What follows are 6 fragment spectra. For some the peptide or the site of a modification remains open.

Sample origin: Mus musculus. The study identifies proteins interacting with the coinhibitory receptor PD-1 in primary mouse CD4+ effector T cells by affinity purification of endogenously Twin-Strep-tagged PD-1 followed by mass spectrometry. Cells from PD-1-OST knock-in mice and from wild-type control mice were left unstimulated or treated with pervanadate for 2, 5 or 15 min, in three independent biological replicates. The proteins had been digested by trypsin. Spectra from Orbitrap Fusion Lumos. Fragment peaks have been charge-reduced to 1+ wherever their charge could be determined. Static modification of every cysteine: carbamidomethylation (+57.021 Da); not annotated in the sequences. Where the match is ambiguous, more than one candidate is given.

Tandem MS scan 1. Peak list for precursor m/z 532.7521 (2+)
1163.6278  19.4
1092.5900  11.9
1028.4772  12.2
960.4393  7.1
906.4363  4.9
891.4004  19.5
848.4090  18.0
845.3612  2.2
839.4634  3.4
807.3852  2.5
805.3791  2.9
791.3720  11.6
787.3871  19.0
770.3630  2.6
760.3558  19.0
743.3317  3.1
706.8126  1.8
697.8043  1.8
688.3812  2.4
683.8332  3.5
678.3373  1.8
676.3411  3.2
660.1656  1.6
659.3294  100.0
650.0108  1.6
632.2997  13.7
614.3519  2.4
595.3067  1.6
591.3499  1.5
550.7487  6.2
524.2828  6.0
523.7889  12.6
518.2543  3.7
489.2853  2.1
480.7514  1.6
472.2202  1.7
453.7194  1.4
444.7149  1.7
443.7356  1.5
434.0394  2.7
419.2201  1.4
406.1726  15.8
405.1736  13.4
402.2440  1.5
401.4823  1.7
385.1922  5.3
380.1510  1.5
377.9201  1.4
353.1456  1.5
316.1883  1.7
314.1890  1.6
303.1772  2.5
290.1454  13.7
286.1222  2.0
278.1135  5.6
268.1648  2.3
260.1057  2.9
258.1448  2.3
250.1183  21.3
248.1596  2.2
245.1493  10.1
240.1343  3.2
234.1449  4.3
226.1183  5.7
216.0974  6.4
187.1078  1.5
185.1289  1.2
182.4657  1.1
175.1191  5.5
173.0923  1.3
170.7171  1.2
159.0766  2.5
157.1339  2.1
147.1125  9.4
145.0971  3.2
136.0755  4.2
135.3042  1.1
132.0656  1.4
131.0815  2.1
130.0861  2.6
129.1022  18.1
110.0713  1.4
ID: NYQPCVQR (60%)
Assigned peaks:
- y1 +R, 175.12
- y2 +Q, 303.18
- y3 +V, 402.24
- y5 +PC, 659.33
- y6 +Q, 787.39
- b2 +NY, 278.11
- b3 +Q, 406.17
- y6-NH3, 770.36
- b2-H2O, 260.11
- a2, 250.12
- immonium Y, 136.08

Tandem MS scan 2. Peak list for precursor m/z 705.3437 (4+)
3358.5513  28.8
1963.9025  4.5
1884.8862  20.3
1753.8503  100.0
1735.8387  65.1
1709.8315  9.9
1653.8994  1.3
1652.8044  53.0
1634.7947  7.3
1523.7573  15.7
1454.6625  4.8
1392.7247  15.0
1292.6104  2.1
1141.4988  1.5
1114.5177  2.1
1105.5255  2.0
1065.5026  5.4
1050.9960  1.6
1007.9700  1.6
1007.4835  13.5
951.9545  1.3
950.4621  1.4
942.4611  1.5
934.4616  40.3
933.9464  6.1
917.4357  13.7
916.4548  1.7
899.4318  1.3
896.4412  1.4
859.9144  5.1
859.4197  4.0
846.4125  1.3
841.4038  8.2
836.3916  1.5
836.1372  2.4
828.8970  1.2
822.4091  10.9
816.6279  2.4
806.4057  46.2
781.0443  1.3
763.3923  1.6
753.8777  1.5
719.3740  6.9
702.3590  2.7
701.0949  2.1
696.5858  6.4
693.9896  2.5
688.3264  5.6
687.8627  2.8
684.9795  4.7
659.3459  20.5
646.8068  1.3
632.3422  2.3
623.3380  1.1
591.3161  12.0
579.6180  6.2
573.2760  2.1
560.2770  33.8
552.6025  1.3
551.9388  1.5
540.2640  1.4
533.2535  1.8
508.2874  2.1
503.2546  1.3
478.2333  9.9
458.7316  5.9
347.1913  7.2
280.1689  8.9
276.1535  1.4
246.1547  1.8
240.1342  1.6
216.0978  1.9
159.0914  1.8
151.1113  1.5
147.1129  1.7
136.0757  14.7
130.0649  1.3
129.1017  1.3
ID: EKHLAAENRLTEMETMQSQLMAEK (99%)
Assigned peaks:
- y1 +K, 147.11
- y2 +E, 276.15
- y3 +A, 347.19
- y4 +M, 478.23
- y5 +L, 591.32
- y6 +Q, 719.37
- y7 +S, 806.41
- y8 +Q, 934.46
- y9 +M, 1065.50
- y9++, 533.25
- b4, 508.29
- b11++, 632.34
- b12 +E, 1392.72
- b13 +M, 1523.76
- b14 +E, 1652.80
- b15 +T, 1753.85
- b16 +M, 1884.89
- b19++ +QSQ, 1114.52
- b20+++ +L, 781.04
- y1-H2O, 129.10
- y8-H2O, 916.45
- y8-NH3, 917.44
- y8-H2O++, 458.73
- b2-H2O, 240.13
- b11-H2O++, 623.34
- b12-H2O++, 687.86
- b13-NH3++, 753.88
- b14-H2O, 1634.79
- b15-H2O, 1735.84
- b16-H2O++, 933.95
- b19-H2O++, 1105.53
- internal QS, 216.10

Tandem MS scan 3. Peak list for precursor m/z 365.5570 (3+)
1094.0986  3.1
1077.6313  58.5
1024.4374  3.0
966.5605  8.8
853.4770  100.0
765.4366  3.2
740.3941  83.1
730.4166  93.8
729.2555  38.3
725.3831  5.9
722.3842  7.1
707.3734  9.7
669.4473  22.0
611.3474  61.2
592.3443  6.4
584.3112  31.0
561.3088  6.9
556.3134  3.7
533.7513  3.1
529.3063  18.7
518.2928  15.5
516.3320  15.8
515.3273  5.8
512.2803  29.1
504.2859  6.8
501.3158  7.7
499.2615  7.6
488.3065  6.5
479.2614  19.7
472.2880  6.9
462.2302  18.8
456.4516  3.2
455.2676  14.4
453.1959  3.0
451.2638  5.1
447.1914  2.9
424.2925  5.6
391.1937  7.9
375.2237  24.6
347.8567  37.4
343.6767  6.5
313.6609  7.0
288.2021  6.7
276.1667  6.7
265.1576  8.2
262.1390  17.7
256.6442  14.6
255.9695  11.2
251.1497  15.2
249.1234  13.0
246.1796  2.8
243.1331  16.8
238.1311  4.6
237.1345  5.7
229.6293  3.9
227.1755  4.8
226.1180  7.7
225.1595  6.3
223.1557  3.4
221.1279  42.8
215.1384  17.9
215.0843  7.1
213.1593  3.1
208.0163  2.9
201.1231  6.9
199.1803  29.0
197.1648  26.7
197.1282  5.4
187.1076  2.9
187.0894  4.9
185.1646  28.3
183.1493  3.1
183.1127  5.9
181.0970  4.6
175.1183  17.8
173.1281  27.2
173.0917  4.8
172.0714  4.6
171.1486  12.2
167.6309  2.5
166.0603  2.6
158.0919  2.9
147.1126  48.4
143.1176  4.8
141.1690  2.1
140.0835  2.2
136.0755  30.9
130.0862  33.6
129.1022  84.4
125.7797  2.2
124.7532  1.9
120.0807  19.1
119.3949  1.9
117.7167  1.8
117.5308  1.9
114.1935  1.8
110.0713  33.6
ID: KILEVHIDK (98%)
Assigned peaks:
- y1 +K, 147.11
- y2 +D, 262.14
- y3 +I, 375.22
- y4 +H, 512.28
- y4++, 256.64
- y5 +V, 611.35
- y6 +E, 740.39
- y7 +L, 853.48
- y8 +I, 966.56
- y1-H2O, 129.10
- y1-NH3, 130.09
- y6-H2O, 722.38
- b2-NH3, 225.16
- internal LEVH, 479.26
- immonium H, 110.07

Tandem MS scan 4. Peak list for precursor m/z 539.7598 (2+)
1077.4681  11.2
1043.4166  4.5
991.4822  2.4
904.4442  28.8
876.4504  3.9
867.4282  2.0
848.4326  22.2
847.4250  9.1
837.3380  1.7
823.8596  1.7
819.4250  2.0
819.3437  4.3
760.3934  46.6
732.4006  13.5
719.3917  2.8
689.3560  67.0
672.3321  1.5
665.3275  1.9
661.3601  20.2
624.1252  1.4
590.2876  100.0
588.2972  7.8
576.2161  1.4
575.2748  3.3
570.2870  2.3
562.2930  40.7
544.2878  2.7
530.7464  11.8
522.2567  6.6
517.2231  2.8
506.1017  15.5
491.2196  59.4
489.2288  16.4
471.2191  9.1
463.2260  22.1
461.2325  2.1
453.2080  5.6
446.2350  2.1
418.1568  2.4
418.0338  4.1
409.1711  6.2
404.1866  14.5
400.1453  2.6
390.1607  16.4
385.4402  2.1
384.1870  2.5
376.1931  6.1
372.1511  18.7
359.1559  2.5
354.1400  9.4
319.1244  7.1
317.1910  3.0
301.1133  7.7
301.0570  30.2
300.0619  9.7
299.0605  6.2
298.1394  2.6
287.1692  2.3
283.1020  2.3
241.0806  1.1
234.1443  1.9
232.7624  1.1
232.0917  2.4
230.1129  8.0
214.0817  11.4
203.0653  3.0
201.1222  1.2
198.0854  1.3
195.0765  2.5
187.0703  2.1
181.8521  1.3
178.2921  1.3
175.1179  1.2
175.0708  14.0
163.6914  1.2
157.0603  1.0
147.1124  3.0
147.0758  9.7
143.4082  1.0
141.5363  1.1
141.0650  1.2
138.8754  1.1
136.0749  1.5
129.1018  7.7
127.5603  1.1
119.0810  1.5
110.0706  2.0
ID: SSGDRDGKEK (70%)
Assigned peaks:
- y1 +K, 147.11
- y6, 732.40
- y7 +D, 847.43
- y8 +G, 904.44
- y9 +S, 991.48
- b2 +SS, 175.07
- b3 +G, 232.09
- y1-H2O, 129.10
- b2-H2O, 157.06
- b3-H2O, 214.08
- b6-NH3++, 301.11
- a2, 147.08
- prec-H2O++, 530.75

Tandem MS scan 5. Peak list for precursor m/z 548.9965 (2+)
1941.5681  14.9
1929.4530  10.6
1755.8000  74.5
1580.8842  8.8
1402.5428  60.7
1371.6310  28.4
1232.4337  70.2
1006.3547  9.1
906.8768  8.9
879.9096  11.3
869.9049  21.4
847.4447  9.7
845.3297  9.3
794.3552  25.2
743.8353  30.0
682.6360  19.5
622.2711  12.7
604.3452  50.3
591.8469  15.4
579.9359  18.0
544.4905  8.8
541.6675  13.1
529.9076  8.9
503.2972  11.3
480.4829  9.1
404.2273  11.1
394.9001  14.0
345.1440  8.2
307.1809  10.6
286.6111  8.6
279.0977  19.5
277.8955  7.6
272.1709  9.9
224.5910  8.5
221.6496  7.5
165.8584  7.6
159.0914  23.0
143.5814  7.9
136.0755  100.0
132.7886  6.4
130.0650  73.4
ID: unknown

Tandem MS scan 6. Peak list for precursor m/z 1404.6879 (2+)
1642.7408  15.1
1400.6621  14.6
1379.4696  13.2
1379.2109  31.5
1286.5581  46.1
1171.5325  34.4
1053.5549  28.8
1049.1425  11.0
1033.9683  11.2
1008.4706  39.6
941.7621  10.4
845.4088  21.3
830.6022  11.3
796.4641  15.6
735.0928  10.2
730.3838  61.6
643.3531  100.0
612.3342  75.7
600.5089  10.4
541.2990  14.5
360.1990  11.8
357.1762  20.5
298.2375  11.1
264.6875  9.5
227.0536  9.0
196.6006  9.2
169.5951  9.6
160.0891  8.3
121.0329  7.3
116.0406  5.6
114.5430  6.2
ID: VEQIAAIAQELNELDYYDSPSVNAR (99%)
Assigned peaks:
- y3 +NAR, 360.20
- y6 +PSV, 643.35
- y7 +S, 730.38
- y8 +D, 845.41
- y9 +Y, 1008.47
- y10 +Y, 1171.53
- y11 +D, 1286.56
- y14 +NEL, 1642.74
- b3 +VEQ, 357.18
- b5 +IA, 541.30
- b6 +A, 612.33
- b8 +IA, 796.46
- b10 +QE, 1053.55
- y18-NH3++, 1033.97